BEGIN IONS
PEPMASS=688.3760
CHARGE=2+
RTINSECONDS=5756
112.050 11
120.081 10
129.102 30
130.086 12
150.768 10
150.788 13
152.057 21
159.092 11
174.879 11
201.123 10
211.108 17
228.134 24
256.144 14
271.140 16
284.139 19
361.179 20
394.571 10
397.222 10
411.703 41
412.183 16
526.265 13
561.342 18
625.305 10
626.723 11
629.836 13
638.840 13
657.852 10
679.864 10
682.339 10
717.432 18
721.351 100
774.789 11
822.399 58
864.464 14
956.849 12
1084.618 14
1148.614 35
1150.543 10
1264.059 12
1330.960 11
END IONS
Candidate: VQGNLM[Oxidation]GVMAVLK
Match probability: 0.90
Other contenders: -
PTMs: oxidation on M6
Elemental formula: C59H106N16O17S2
Backbone bonds with an ion: 5 of 12
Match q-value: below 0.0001
Neutral mass: 1374.737 Da
Order not shown by the fragments: G3-L5, G7-V8, M9-K13
Peak identities: 561.342 -> y_5, 717.432 -> y_7, 864.464 -> y_8, 1148.614 -> y_11, 638.840 -> y_12(2+), 228.134 -> b_2, 129.102 -> y_1-H2O, 130.086 -> y_1-NH3, 1084.618 -> y_11-CH4SO, 211.108 -> b_2-NH3, 679.864 -> precursor-NH3(2+)

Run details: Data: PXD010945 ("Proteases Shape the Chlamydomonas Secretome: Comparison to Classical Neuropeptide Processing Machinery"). The sample was obtained from Chlamydomonas reinhardtii. Sample conditions: material: soluble secretome of mating gametes; extract: SDS-PAGE gel slice, tryptic digest. The peptides result from digestion with trypsin. Run on Orbitrap Fusion.